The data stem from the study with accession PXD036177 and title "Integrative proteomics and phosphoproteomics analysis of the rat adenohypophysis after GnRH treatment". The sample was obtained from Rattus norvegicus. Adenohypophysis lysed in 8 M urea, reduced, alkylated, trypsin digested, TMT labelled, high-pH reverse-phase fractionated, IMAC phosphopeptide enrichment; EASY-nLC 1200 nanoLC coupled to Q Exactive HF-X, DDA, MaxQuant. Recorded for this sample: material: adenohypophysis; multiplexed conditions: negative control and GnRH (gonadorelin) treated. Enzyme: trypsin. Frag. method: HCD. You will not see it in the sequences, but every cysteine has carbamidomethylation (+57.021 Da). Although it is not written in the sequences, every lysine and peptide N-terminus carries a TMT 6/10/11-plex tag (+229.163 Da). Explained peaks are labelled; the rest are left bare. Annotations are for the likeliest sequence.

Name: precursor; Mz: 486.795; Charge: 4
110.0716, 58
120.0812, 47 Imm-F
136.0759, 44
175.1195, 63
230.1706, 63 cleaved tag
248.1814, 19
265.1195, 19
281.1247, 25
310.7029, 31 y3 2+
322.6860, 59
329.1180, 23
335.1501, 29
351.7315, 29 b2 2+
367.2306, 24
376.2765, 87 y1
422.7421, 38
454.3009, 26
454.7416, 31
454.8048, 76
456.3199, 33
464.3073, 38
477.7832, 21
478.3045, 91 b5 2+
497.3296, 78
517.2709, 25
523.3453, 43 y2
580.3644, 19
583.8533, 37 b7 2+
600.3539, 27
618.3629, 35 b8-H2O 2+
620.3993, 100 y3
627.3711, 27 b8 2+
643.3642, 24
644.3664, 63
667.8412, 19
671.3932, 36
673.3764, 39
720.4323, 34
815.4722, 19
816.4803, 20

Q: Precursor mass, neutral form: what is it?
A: The neutral mass is 1943.151 Da, from (m/z − 1.00728) × 4.

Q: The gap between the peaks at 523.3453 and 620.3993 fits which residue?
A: Here the gap is 97.0540, a match for proline (P) with its residue mass of 97.0528.

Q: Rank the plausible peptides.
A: KDPGVPNSAPFK (almost certain, 99%)

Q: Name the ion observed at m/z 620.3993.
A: m/z: 620.3993 | Ion: y3 | Description: the last 3 residues (PFK), charge 1+

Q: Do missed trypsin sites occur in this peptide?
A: 1, on the C-terminal side of K1.

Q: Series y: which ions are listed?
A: y1, y2 and y3.